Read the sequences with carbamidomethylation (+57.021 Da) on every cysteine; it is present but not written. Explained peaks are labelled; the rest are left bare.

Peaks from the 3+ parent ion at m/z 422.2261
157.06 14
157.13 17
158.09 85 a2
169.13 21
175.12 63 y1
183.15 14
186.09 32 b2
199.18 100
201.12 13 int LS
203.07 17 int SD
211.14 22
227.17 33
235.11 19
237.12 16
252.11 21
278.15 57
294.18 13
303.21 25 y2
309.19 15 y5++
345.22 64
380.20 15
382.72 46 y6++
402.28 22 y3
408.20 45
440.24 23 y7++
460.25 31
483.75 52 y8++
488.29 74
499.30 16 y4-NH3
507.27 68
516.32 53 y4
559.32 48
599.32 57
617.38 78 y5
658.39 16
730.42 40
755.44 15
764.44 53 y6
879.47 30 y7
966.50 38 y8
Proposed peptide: NALSDFTNVKR
Reliability: near certain, 99%
Next best: n/a
Elemental formula: C54H89N17O18
Calculated mass: 1263.6571 Da
Precursor mass error: -0.5 ppm
Share of listed intensity explained: 45%
Bond coverage: 9 of 10
Source protein: DNA gyrase subunit A (gyrA, Q5LRS4)
Location: 667-677
Precursor neutral mass: 1263.656 Da

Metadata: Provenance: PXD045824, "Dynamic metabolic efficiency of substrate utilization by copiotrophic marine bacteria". The study's record names Alteromonas macleodii and Ruegeria pomeroyi DSS-3. Conditions of this sample: strain: DSS-3; material: cells; medium: acetate. Digestion of the proteins employed trypsin. Spectrometer: Orbitrap Fusion.